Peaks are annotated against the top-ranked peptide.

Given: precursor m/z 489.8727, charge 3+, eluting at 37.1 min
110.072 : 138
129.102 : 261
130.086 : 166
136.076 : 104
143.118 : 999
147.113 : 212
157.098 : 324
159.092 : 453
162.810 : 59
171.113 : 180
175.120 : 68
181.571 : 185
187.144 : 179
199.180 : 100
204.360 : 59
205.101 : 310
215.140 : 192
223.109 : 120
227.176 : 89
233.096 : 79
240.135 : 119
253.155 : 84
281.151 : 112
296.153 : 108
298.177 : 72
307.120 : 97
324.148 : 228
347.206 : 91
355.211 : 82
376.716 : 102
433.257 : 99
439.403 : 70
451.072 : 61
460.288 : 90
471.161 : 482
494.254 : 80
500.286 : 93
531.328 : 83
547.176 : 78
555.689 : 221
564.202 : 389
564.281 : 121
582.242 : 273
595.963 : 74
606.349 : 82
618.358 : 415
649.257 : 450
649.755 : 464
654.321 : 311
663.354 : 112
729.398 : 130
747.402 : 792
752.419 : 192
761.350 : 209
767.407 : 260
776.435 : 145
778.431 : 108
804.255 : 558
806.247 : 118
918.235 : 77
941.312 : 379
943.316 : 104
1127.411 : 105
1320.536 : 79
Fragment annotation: 147.113 is y1+ +K, 582.242 is y5+, 804.255 is y6+ +C[Cysteinyl], 941.312 is y7+ +H, 471.161 is y7++, 1127.411 is y8+ +W, 564.202 is y8++, 649.257 is y10++ +GI, 171.113 is b2+ +AV, 129.102 is y1-H2O+, 130.086 is y1-NH3+, 555.689 is y8-NH3++, 143.118 is a2+, 494.254 is int. GIWH, 110.072 is imm(H), 159.092 is imm(W), 649.755 is y10++ isotope
Interpretation: AVGIWHC[Cysteinyl]GSC[Carbamidomethyl]MK (confidence 90%)
Mods: cysteinylation on C7 and carbamidomethylation on C10
Precursor error: +2.4 ppm
Bond coverage: 6 of 11
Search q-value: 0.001
Precursor neutral mass: 1466.596 Da
Residues whose order the peaks leave open: A1-V2, G3-I4, G8-M11

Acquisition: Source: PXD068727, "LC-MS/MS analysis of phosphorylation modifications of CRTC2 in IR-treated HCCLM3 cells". The sample was prepared from Homo sapiens. Experimental condition: strain: HCCLM3; material: cells; treatment: ionizing irradiation; extract: CRTC2 pull-down, tryptic digest. Protein cleavage by trypsin. Instrument used: Orbitrap Eclipse. Fragmentation used: HCD.